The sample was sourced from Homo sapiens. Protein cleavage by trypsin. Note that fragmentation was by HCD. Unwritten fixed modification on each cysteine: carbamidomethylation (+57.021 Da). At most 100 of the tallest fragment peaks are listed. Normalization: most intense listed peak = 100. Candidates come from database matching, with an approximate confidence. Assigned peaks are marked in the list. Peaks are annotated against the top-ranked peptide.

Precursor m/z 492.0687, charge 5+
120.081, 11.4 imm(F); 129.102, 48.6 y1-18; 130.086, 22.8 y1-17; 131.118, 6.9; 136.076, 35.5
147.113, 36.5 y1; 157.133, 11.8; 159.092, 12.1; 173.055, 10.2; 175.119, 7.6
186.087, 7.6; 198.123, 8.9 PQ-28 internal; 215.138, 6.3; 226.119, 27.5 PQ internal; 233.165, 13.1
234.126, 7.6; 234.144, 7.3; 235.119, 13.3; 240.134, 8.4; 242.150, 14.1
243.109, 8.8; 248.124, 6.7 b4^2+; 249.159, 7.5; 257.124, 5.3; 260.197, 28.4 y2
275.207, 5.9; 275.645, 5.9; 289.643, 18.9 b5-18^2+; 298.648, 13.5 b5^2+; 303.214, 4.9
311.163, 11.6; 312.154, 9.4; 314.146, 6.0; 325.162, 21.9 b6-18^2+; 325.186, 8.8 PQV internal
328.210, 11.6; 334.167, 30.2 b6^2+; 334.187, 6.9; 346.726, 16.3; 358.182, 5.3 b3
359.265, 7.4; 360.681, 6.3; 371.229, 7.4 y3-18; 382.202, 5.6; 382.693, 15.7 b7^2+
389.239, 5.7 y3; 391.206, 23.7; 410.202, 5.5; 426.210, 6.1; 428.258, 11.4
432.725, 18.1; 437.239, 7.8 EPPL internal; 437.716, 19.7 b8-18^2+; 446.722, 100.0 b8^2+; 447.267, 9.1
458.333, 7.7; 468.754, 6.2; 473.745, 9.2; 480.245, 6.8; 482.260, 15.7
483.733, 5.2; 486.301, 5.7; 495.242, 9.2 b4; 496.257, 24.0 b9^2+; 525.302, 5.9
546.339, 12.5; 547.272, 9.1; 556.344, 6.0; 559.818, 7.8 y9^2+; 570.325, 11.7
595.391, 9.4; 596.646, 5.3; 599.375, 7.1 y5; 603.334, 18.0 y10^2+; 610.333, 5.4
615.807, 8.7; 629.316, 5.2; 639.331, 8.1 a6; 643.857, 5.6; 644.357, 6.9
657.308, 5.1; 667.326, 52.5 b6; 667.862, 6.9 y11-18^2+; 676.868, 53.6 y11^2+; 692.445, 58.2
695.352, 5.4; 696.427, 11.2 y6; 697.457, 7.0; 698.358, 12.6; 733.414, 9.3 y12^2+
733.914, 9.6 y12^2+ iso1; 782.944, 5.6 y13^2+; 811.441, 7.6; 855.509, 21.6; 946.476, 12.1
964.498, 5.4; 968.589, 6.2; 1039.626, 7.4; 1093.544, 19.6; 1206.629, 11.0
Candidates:
1. [Carbamyl]-RASHTAPQVLFSHREPPLELK, 99%
PTMs: carbamylation on the N-terminus; Monoisotopic mass: 2455.3084 Da; Protein match: Actin-related protein 2/3 complex subunit 2 (ARPC2, O15144); Organism: Homo sapiens; Precursor neutral mass: 2455.307 Da; Residues the ladder does not order: R1-S3, H13-E15, P17-L18